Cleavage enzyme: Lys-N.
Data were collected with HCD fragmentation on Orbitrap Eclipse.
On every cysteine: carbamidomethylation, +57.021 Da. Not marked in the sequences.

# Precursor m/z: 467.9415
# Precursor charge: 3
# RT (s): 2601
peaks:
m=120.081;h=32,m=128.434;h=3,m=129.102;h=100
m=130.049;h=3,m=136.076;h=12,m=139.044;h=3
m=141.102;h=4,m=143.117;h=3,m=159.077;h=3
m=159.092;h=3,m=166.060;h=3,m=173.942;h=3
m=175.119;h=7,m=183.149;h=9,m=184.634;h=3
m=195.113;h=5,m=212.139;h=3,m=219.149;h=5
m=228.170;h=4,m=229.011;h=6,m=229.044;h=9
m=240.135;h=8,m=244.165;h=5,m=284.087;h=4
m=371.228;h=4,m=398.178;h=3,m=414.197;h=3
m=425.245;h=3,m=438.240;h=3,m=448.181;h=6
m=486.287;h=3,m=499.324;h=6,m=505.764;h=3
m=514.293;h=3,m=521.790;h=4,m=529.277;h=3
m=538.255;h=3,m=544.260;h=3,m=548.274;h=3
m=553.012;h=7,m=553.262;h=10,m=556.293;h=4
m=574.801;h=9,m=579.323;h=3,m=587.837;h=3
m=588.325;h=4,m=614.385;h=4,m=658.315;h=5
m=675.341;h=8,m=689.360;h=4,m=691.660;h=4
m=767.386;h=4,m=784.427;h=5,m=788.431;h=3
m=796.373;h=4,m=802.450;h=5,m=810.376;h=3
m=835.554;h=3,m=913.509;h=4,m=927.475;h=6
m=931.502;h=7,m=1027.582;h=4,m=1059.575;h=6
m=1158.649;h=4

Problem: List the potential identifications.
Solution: KVFGNEIKLEKP
Reliability: almost certain
Other contenders: -

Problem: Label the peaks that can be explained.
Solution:
  120.081 imm(F)
  228.170 b2
  244.165 y2
  371.228 internal EIK
  414.197 internal GNEI
  425.245 y11³⁺
  448.181 internal FGNE
  486.287 y4
  499.324 internal KLEK
  514.293 y9²⁺
  529.277 b5-NH3
  614.385 y5
  658.315 b6-NH3
  675.341 b6
  788.431 b7
  1027.582 y9
  1158.649 b10